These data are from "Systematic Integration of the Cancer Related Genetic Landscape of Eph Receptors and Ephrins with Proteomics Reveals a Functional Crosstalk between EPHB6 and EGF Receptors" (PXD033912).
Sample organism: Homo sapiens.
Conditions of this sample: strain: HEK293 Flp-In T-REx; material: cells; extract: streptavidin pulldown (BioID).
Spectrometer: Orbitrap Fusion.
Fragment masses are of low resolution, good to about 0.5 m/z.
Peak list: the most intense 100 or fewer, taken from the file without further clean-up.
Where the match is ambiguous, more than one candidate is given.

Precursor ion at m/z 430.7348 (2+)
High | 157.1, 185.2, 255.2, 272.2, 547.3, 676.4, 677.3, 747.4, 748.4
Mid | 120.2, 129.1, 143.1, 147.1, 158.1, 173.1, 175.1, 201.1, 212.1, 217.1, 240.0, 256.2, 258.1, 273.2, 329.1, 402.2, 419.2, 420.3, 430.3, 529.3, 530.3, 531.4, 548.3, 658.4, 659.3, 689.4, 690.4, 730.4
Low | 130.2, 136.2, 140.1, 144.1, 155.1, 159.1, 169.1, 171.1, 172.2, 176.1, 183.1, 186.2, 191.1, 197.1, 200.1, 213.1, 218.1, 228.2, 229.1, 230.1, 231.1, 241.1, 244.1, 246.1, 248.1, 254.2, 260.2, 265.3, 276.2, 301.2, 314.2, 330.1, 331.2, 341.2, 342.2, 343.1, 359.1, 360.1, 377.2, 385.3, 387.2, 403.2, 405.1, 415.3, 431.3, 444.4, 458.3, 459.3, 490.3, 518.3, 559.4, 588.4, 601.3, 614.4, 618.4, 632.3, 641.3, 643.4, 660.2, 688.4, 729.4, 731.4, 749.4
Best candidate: LAEQFPR
Estimated probability: 0.90
PTMs: none; Elemental formula: C39H61N11O11; Calculated monoisotopic mass: 859.4552 Da; Error: -0.2 ppm; Intensity explained: 61%; Bond coverage: 6 of 6
Assignments:
747.4	y(6)
676.4	y(5)
547.3	y(4)
748.4	y(6) iso1
157.1	a(2) or y(1)-H2O
272.2	y(2)
255.2	y(2)-NH3
677.3	y(5) iso1
185.2	b(2)
419.2	y(3)
175.1	y(1)
658.4	y(5)-H2O or a(6)
530.3	y(4)-NH3
548.3	y(4) iso1
402.2	y(3)-NH3
529.3	y(4)-H2O
531.4	y(4)-NH3 iso1
420.3	y(3) iso1
254.2	y(2)-H2O
403.2	y(3)-NH3 iso1
314.2	b(3)